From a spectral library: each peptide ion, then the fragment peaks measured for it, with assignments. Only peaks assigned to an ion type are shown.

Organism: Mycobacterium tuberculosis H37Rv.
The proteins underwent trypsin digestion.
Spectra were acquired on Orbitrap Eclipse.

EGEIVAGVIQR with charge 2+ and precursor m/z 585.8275
169.061 = 8 b2-H2O
175.119 = 7 y1
187.071 = 5 b2
215.139 = 2 internal EI-CO
243.134 = 3 internal EI
286.148 = 3 y2-NH3
288.120 = 2 a3
298.104 = 17 b3-H2O
300.156 = 4 internal GEI
303.178 = 3 y2
316.114 = 32 b3
399.232 = 4 y3-NH3
401.204 = 7 a4
411.188 = 13 b4-H2O
416.262 = 9 y3
429.199 = 6 b4
510.257 = 5 b5-H2O
515.331 = 6 y4
528.268 = 2 b5
572.353 = 50 y5
626.364 = 2 y6-NH3
643.389 = 100 y6
742.458 = 82 y7
855.541 = 21 y8
984.583 = 2 y9
Reliability: firm, 99%

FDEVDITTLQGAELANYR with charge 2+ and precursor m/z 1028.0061
120.081 = 25 imm(F)
136.076 = 19 imm(Y)
263.103 = 27 b2
392.147 = 57 b3
523.270 = 23 y4
606.241 = 29 b5
636.356 = 29 y5
893.452 = 75 y8
1004.482 = 33 y9-NH3
1021.510 = 87 y9
1134.604 = 42 y10
1235.645 = 71 y11
1336.686 = 100 y12
Reliability: firm, 99%

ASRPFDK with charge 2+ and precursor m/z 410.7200
129.102 = 57 y1-H2O
130.086 = 68 y1-NH3
147.113 = 47 y1
159.076 = 6 b2
262.140 = 21 y2
287.183 = 8 a3
298.152 = 7 b3-NH3
315.178 = 55 b3
360.155 = 29 internal PFD
375.201 = 9 y6(2+)
401.716 = 9 p-H2O(2+)
506.263 = 18 y4
516.255 = 7 internal RPFD
531.305 = 50 a5
559.301 = 26 b5
662.363 = 8 y5
674.326 = 100 b6
731.385 = 9 y6-H2O
732.372 = 11 y6-NH3
749.394 = 29 y6
Reliability: firm, 99%